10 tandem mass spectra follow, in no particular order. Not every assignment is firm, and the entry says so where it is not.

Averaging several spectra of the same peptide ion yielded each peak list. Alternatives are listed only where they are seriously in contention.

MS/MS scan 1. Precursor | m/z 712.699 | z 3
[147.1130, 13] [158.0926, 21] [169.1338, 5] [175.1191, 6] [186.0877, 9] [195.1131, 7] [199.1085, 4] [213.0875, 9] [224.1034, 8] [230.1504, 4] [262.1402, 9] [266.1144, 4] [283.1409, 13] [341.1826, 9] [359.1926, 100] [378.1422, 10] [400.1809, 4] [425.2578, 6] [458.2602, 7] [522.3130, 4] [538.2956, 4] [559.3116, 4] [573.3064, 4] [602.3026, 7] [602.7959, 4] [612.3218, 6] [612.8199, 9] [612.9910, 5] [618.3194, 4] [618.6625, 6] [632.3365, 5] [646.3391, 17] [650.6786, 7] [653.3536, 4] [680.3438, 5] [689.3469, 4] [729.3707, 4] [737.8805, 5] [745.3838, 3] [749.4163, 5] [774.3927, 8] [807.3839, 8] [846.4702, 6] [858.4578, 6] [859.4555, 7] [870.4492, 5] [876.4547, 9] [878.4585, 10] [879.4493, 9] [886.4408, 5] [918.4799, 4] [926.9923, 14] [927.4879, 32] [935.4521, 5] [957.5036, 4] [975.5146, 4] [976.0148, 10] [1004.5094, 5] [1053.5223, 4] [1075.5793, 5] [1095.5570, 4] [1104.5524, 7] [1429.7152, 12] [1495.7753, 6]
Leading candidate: N(+0.98)APPPTKPVETQTQSTVPDK, probability 0.99
Matched peaks: 147.1130: y1 | 262.1402: y2 | 359.1926: y3 | 458.2602: y4 | 559.3116: y5 | 646.3391: y6 | 774.3927: y7 | 1104.5524: y10 | 1429.7152: y13 | 878.4585: y16++ | 926.9923: y17++ | 618.3194: y17+++ | 975.5146: y18++ | 650.6786: y18+++ | 341.1826: y3-H2O | 918.4799: y17-NH3++ | 266.1144: b3-H2O | 195.1131: internal PP | 199.1085: internal PT | 213.0875: internal PD | 230.1504: internal TK | 618.6625: y17+++ iso1

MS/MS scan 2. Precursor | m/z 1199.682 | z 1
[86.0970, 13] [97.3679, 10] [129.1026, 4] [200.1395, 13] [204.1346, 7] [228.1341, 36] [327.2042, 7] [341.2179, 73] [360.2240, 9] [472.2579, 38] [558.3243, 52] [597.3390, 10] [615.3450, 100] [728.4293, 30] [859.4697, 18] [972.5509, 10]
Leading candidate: NILMIGPTGVGK, probability 0.99
Matched peaks: 204.1346: y2 | 360.2240: y4 | 558.3243: y6 | 615.3450: y7 | 728.4293: y8 | 859.4697: y9 | 972.5509: y10 | 228.1341: b2 | 341.2179: b3 | 472.2579: b4 | 129.1026: y1-H2O | 597.3390: y7-H2O | 200.1395: a2 | 86.0970: immonium L/I

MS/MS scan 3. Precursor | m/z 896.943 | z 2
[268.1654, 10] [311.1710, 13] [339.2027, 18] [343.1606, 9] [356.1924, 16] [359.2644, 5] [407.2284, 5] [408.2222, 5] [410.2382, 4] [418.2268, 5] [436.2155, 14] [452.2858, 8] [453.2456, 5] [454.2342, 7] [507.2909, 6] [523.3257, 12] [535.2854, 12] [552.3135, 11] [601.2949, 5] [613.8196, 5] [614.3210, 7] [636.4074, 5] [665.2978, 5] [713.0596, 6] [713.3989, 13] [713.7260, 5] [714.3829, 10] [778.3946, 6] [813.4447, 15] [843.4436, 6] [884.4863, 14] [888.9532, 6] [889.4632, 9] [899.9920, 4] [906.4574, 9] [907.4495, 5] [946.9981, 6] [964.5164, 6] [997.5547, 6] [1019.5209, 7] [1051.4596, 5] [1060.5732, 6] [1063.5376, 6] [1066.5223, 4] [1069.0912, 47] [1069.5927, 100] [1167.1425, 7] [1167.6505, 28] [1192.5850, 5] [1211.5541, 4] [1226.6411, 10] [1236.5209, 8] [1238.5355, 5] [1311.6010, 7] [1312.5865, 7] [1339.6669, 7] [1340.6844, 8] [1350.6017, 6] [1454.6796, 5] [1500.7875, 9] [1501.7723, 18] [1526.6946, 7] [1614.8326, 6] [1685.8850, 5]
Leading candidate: PAVADFEC(+57.02)TTALVEAAK, probability 0.90
Matched peaks: 418.2268: y4 | 1063.5376: y10 | 1192.5850: y11 | 1339.6669: y12 | 1454.6796: y13 | 268.1654: b3 | 339.2027: b4 | 454.2342: b5 | 601.2949: b6 | 436.2155: b5-H2O | 1340.6844: y12 iso1

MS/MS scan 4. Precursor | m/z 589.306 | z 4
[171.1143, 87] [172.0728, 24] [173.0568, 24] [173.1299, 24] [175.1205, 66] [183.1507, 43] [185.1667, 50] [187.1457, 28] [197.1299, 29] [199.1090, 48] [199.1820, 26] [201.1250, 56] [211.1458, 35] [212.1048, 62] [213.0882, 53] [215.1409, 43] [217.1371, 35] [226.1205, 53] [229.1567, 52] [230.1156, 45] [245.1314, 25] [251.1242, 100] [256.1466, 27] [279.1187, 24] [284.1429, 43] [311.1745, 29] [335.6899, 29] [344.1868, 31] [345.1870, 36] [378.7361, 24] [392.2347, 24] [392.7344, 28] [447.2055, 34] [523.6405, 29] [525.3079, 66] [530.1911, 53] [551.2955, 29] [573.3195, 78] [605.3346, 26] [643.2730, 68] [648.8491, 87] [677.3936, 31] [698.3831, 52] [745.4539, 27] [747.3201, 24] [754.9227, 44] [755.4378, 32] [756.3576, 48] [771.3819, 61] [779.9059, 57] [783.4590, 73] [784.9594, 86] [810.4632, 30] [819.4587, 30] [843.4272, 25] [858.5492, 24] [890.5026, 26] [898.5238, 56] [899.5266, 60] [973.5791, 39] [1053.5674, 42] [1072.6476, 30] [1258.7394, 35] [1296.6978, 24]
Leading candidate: N(+0.98)GQPWYVLVSGVYASKEEAKK, probability 0.90
Matched peaks: 819.4587: y7 | 890.5026: y8 | 1053.5674: y9 | 605.3346: y11++ | 1296.6978: y12 | 648.8491: y12++ | 698.3831: y13++ | 754.9227: y14++ | 173.0568: b2 | 747.3201: b6

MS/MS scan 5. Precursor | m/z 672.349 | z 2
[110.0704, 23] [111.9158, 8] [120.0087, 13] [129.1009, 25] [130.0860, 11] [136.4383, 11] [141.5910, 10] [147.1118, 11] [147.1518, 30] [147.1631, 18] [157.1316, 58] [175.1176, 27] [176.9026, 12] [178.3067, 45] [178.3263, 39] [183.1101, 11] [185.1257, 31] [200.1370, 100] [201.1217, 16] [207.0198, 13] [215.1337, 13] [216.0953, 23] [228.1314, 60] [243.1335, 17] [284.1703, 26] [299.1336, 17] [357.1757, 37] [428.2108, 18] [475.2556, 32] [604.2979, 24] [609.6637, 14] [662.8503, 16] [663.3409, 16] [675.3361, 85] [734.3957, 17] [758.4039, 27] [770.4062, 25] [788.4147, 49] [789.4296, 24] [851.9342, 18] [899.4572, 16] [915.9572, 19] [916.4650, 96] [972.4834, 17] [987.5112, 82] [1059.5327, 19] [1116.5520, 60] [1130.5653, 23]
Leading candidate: NLEAQLAEAQTR, probability 0.99
Matched peaks: 175.1176: y1 | 475.2556: y4 | 604.2979: y5 | 675.3361: y6 | 788.4147: y7 | 916.4650: y8 | 987.5112: y9 | 1116.5520: y10 | 228.1314: b2 | 357.1757: b3 | 428.2108: b4 | 770.4062: y7-H2O | 899.4572: y8-NH3 | 200.1370: a2 | 663.3409: precursor-H2O++ | 157.1316: internal LA-CO | 185.1257: internal LA | 215.1337: internal LE-CO | 243.1335: internal LE | 789.4296: y7 iso1

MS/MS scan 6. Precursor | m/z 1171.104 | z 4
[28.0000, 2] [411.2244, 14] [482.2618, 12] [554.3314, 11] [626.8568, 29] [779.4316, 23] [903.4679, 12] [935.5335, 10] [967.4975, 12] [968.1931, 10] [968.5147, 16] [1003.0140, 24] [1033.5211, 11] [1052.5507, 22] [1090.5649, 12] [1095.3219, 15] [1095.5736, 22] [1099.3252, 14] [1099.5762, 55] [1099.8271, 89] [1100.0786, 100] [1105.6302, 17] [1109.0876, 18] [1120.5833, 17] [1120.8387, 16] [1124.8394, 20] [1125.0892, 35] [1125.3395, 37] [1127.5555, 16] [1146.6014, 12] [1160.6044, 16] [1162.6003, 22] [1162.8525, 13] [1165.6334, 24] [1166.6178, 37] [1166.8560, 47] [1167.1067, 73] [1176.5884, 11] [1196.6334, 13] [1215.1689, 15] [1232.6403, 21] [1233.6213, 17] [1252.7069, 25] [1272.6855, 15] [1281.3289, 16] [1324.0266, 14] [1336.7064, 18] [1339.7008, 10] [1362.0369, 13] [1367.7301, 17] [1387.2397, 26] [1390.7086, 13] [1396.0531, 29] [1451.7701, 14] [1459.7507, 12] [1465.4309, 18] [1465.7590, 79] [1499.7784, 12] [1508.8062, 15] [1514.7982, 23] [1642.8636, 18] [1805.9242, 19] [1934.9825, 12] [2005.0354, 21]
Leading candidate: NATPITNKFTNTSGFAN(+0.98)KTQDVLLVAQYQFDFGLRPSIAYTK, probability 0.40; alternatively NATPITNKFTN(+0.98)TSGFANKTQDVLLVAQYQFDFGLRPSIAYTK, probability 0.20; alternatively NATPITN(+0.98)KFTNTSGFANKTQDVLLVAQYQFDFGLRPSIAYTK, probability 0.20; alternatively N(+0.98)ATPITNKFTNTSGFANKTQDVLLVAQYQFDFGLRPSIAYTK, probability 0.15
The site of the modification is ambiguous.
Matched peaks, assuming the first: 411.2244: y3 | 482.2618: y4 | 779.4316: y7 | 935.5335: y8 | 1105.6302: y10 | 1252.7069: y11 | 626.8568: y11++ | 1367.7301: y12 | 1514.7982: y13 | 1642.8636: y14 | 1805.9242: y15 | 903.4679: y15++ | 967.4975: y16++ | 2005.0354: y17 | 1003.0140: y17++ | 1052.5507: y18++ | 1109.0876: y19++ | 1165.6334: y20++ | 1215.1689: y21++ | 1272.6855: y22++ | 1336.7064: y23++ | 1387.2397: y24++ | 1508.8062: y26++ | 1160.6044: y31+++ | 1281.3289: y34+++ | 1324.0266: y35+++ | 1362.0369: y36+++ | 1465.7590: y39+++ | 1099.5762: y39++++ | 1124.8394: y40++++ | 1390.7086: b13 | 1176.5884: b22++ | 1100.0786: y19-H2O++ | 1499.7784: y26-H2O++ | 1166.6178: precursor-H2O++++ | 1166.8560: precursor-NH3++++ | 554.3314: internal PITNK | 1099.8271: y39++++ iso1 | 1125.0892: y40++++ iso1 | 1125.3395: y40++++ iso2 | 1167.1067: precursor-NH3++++ iso1

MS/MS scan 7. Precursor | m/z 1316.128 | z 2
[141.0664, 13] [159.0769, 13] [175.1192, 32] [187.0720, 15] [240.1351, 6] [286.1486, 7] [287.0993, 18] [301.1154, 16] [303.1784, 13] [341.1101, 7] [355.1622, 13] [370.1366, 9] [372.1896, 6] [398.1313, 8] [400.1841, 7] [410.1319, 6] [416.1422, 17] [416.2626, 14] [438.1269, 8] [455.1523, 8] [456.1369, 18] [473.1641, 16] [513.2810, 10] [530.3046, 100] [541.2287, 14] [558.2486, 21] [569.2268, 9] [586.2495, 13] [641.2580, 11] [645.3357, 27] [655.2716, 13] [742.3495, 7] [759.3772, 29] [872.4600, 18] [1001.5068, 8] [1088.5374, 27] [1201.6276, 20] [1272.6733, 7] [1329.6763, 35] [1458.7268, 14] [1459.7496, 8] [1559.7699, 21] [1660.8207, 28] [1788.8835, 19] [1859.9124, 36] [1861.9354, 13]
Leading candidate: N(+0.98)ANDGISVAQTTEGALSEINN(+0.98)NLQR, probability 0.55; alternatively NAN(+0.98)DGISVAQTTEGALSEINN(+0.98)NLQR, probability 0.30; alternatively N(+0.98)ANDGISVAQTTEGALSEINNN(+0.98)LQR, probability 0.05
The site of the modification is ambiguous.
Matched peaks, assuming the first: 175.1192: y1 | 303.1784: y2 | 416.2626: y3 | 530.3046: y4 | 645.3357: y5 | 759.3772: y6 | 872.4600: y7 | 1001.5068: y8 | 1088.5374: y9 | 1201.6276: y10 | 1329.6763: y12 | 1458.7268: y13 | 1559.7699: y14 | 1660.8207: y15 | 1788.8835: y16 | 1859.9124: y17 | 187.0720: b2 | 301.1154: b3 | 416.1422: b4 | 473.1641: b5 | 586.2495: b6 | 286.1486: y2-NH3 | 513.2810: y4-NH3 | 742.3495: y6-NH3 | 398.1313: b4-H2O | 455.1523: b5-H2O | 456.1369: b5-NH3 | 569.2268: b6-NH3 | 655.2716: b7-H2O | 159.0769: a2 | 558.2486: a6 | 287.0993: internal NDG | 400.1841: internal NDGI | 1459.7496: y13 iso1

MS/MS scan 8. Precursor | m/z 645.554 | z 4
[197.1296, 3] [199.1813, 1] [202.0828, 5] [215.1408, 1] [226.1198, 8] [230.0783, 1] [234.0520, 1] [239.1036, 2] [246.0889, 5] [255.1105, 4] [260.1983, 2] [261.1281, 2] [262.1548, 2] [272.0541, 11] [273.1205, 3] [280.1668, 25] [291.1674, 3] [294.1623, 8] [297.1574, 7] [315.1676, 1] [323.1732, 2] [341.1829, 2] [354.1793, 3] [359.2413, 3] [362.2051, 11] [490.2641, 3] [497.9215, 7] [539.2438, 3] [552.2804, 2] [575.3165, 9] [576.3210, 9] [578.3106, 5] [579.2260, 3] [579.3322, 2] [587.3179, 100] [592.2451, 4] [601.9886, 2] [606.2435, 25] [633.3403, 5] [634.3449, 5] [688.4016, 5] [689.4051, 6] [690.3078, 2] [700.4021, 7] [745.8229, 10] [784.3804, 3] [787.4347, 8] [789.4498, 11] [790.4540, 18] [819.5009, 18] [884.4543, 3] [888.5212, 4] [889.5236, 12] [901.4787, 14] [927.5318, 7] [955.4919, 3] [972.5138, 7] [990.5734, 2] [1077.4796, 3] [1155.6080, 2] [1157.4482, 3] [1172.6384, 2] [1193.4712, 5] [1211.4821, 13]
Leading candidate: MS(+79.97)QTVHFQGN(+0.98)PVTVANSIPQAGSK, probability 0.50; alternatively MSQT(+79.97)VHFQGN(+0.98)PVTVANSIPQAGSK, probability 0.35
The site of the modification is ambiguous.
Matched peaks, assuming the first: 291.1674: y3 | 362.2051: y4 | 490.2641: y5 | 587.3179: y6 | 294.1623: y6++ | 700.4021: y7 | 787.4347: y8 | 901.4787: y9 | 972.5138: y10 | 1172.6384: y12 | 884.4543: y9-NH3 | 955.4919: y10-NH3 | 1155.6080: y12-NH3 | 578.3106: y12-NH3++ | 197.1296: internal PV | 202.0828: internal NS | 226.1198: internal PQ | 255.1105: internal ANS-H2O | 273.1205: internal ANS | 297.1574: internal PQA | 315.1676: internal NSI | 354.1793: internal PQAG

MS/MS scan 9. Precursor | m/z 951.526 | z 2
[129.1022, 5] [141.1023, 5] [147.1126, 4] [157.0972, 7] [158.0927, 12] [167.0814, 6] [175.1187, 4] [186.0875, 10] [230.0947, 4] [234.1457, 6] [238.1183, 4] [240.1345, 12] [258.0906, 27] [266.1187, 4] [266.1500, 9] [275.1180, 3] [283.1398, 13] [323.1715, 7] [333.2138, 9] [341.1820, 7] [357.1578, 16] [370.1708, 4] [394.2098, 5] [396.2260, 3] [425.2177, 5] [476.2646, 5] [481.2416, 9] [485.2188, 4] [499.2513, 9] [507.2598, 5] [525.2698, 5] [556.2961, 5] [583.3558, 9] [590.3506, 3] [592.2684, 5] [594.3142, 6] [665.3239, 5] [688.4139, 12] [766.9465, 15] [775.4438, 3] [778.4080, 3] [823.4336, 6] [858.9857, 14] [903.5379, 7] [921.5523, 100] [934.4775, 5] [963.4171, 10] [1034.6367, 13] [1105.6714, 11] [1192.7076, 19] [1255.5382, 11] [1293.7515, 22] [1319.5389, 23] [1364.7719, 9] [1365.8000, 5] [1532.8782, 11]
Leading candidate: NAPSPAATSAIPIGAHIVSK, probability 0.99
Matched peaks: 147.1126: y1 | 234.1457: y2 | 333.2138: y3 | 583.3558: y5 | 921.5523: y9 | 1034.6367: y10 | 1105.6714: y11 | 1192.7076: y12 | 1293.7515: y13 | 1532.8782: y16 | 766.9465: y16++ | 858.9857: y18++ | 186.0875: b2 | 283.1398: b3 | 370.1708: b4 | 129.1022: y1-H2O | 903.5379: y9-H2O | 592.2684: b7-NH3 | 158.0927: a2 | 240.1345: internal PAA | 341.1820: internal PAAT | 476.2646: internal PIGAH | 499.2513: internal PAATSA | 525.2698: internal PSPAAT

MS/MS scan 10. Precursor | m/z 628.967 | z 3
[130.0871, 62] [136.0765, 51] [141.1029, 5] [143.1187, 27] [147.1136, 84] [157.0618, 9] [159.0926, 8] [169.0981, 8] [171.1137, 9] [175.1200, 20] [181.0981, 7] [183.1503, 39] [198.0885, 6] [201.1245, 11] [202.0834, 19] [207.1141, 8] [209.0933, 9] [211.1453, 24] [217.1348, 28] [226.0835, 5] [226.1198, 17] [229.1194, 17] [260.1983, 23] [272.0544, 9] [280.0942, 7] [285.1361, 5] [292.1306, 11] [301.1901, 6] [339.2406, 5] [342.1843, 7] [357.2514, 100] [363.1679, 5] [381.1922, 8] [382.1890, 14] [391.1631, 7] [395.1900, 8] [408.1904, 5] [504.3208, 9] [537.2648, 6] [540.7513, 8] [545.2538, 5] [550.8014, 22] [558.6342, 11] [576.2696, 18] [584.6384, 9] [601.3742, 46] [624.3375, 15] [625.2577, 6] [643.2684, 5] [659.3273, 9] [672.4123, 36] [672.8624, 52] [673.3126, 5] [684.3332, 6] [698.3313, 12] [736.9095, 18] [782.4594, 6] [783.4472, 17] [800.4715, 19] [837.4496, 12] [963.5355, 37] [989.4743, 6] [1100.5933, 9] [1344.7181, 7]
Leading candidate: MS(+79.97)NKPFHYQAPFPLK, probability 0.99
Matched peaks: 147.1136: y1 | 260.1983: y2 | 357.2514: y3 | 504.3208: y4 | 601.3742: y5 | 301.1901: y5++ | 672.4123: y6 | 800.4715: y7 | 963.5355: y8 | 1100.5933: y9 | 550.8014: y9++ | 624.3375: y10++ | 1344.7181: y11 | 672.8624: y11++ | 736.9095: y12++ | 130.0871: y1-NH3 | 339.2406: y3-H2O | 783.4472: y7-NH3 | 141.1029: internal AP-CO | 169.0981: internal AP | 183.1503: internal PL-CO | 211.1453: internal PL | 285.1361: internal FH | 292.1306: internal YQ | 342.1843: internal PFP | 363.1679: internal YQA | 382.1890: internal PFH | 545.2538: internal PFHY | 673.3126: internal PFHYQ | 136.0765: immonium Y

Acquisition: Sample species: Escherichia coli. Fragmentation by HCD.